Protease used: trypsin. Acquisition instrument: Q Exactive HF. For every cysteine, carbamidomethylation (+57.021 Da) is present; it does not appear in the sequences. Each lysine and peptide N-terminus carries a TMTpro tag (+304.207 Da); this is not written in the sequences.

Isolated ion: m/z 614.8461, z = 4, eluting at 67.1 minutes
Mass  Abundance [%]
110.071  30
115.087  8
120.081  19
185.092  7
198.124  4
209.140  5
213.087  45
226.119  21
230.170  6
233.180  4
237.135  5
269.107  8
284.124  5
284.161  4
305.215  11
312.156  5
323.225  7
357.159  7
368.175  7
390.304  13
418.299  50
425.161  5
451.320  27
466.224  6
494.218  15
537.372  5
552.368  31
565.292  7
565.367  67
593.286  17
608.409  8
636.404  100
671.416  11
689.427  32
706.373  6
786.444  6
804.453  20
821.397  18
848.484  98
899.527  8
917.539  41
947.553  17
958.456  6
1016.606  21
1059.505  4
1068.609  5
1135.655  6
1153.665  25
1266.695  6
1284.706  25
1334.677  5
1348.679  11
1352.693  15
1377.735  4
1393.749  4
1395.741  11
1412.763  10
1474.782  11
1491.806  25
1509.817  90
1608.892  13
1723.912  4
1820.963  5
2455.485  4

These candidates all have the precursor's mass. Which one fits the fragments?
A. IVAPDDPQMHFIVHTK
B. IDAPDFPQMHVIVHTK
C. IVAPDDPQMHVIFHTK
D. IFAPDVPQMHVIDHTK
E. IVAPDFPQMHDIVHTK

Answer: D
Matched b and y fragment ions: 4 for A, 4 for B, 4 for C, 18 for D and 10 for E.

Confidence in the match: 0.99
Marked peaks: [(110.07, "imm H"), (120.08, "imm F"), (185.09, "int(PD-CO)"), (198.12, "int(PQ-CO)"), (209.14, "int(HV-CO)"), (213.09, "int(PD)"), (226.12, "int(PQ)"), (237.14, "int(HV)"), (269.11, "int(MH)"), (284.12, "int(APD)"), (305.22, "intact tag"), (312.16, "int(PDV)"), (357.16, "int(PQM)"), (368.18, "int(MHV)"), (390.30, "a1"), (418.30, "b1"), (451.32, "y1"), (494.22, "int(PQMH)"), (537.37, "a2"), (552.37, "y2"), (565.37, "b2"), (593.29, "int(PQMHV)"), (608.41, "a3"), (636.40, "b3"), (671.42, "y3-H2O"), (689.43, "y3"), (706.37, "int(PQMHVI)"), (786.44, "y4-H2O"), (804.45, "y4"), (848.48, "b5"), (899.53, "y5-H2O"), (917.54, "y5"), (947.55, "b6"), (1016.61, "y6"), (1135.66, "y7-H2O"), (1153.67, "y7"), (1266.70, "y8-H2O"), (1284.71, "y8"), (1395.74, "y9-NH3"), (1412.76, "y9"), (1491.81, "y10-H2O"), (1509.82, "y10"), (1608.89, "y11"), (1723.91, "y12"), (1820.96, "y13")]